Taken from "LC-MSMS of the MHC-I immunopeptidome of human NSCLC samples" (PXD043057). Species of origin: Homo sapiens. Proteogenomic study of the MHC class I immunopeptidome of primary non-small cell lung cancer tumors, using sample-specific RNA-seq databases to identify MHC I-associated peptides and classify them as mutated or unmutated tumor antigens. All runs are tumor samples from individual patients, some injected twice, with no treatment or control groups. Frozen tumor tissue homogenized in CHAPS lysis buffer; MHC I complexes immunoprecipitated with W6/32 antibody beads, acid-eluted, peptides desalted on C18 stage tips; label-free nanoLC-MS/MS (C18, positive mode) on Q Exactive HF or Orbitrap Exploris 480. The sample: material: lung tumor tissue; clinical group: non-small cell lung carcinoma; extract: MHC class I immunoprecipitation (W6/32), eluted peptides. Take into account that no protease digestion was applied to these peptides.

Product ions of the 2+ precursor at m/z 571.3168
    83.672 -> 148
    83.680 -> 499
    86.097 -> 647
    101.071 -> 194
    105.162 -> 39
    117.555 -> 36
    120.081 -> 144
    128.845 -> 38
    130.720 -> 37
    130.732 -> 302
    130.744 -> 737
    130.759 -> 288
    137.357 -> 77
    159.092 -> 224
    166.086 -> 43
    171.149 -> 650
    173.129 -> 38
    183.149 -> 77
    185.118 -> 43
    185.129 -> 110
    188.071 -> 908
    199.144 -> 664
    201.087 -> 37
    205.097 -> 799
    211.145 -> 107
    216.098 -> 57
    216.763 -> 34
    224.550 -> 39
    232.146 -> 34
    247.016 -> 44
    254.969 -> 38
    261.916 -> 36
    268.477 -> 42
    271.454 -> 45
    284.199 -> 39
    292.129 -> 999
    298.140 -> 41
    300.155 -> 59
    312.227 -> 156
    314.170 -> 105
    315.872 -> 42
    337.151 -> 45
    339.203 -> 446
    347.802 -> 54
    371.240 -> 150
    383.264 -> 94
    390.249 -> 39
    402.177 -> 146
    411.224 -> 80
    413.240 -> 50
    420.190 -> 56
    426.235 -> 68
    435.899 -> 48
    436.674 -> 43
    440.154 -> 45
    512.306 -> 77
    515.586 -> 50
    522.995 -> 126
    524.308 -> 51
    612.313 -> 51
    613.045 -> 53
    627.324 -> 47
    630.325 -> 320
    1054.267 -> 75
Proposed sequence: VVIAEPLQSW (prob. 0.99)
Modifications: none | Elemental formula: C54H84N12O15 | Share of listed intensity explained: 58% | Backbone bonds with an ion: 7 of 9 | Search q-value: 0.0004 | Protein match: Plexin-B2 (PLXNB2, O15031) | Species: Homo sapiens | Measured neutral mass: 1140.619 Da
Annotated peaks:
m/z 86.097: Imm-L/I
m/z 101.071: Imm-Q
m/z 159.092: Imm-W
m/z 171.149: a2
m/z 183.149: PL-CO internal
m/z 185.129: IA internal
m/z 199.144: b2
m/z 201.087: AE internal
m/z 205.097: y1
m/z 211.145: PL internal
m/z 216.098: QS internal
m/z 284.199: VIA internal
m/z 292.129: y2
m/z 298.140: AEP internal
m/z 312.227: b3
m/z 314.170: IAE internal
m/z 339.203: PLQ internal
m/z 383.264: b4
m/z 402.177: y3-H2O
m/z 411.224: IAEP internal
m/z 413.240: VIAE internal
m/z 420.190: y3
m/z 426.235: PLQS internal
m/z 512.306: b5
m/z 612.313: y5-H2O
m/z 630.325: y5